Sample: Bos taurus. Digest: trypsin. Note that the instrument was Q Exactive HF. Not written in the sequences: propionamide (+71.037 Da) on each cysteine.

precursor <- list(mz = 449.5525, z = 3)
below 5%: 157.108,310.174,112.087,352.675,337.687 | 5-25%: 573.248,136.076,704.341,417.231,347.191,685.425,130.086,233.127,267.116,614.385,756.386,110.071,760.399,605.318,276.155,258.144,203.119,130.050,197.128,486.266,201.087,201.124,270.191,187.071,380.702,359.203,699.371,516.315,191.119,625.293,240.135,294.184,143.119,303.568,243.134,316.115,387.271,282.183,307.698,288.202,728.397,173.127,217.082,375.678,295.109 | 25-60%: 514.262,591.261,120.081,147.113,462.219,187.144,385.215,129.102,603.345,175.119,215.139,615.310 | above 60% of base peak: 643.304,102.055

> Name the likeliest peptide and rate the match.
RLDEELEDAEK (prob. 99%)

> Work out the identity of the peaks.
643.30 b5
102.06 imm. E
514.26 b4
591.26 y5
147.11 y1
462.22 y4
385.22 b3
129.10 y1-H2O
215.14 int EL-CO
615.31 a5
573.25 y5-H2O
704.34 y6
347.19 y3
130.09 y1-NH3
756.39 b6
276.16 y2
258.14 y2-H2O
486.27 a4
201.09 int AE
270.19 b2
187.07 int DA
625.29 b5-H2O
243.13 int EL
316.12 int EDA
112.09 imm. R-NH3
352.68 y6++

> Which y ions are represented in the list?
y1, y2, y3, y4, y5 and y6.

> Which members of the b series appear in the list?
b2, b3, b4, b5 and b6.